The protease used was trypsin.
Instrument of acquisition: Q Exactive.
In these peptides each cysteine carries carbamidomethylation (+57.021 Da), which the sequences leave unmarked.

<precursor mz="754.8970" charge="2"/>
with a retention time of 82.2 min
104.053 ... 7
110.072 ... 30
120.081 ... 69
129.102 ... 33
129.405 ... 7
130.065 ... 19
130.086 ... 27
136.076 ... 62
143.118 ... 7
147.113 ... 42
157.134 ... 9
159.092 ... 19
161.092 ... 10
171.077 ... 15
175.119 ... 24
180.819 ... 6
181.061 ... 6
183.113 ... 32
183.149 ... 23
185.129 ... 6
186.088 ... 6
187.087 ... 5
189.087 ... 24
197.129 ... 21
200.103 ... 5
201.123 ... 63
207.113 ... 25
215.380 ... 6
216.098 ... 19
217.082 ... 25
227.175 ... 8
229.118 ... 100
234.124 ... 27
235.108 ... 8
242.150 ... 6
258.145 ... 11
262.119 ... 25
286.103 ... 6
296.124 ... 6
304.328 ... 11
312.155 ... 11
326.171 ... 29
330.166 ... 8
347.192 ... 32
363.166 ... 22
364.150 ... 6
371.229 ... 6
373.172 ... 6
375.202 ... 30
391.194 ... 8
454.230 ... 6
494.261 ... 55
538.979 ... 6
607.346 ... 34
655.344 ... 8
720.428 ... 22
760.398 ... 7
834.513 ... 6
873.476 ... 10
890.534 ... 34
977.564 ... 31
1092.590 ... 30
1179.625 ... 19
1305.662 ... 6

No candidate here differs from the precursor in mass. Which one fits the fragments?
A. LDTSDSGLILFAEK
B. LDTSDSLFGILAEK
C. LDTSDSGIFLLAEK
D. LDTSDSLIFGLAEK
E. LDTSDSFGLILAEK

Answer: A

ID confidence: 99%
Fragment ions:
147.11: y1
347.19: y3
494.26: y4
607.35: y5
720.43: y6
890.53: y8
977.56: y9
1092.59: y10
1179.63: y11
229.12: b2
330.17: b3
129.10: y1-H2O
130.09: y1-NH3
258.15: y2-H2O
312.16: b3-H2O
201.12: a2
161.09: internal-TS-CO
171.08: internal-TS-H2O
189.09: internal-TS
217.08: internal-DT
227.18: internal-LI
371.23: internal-SGLI
373.17: internal-DSGL
120.08: imm(F)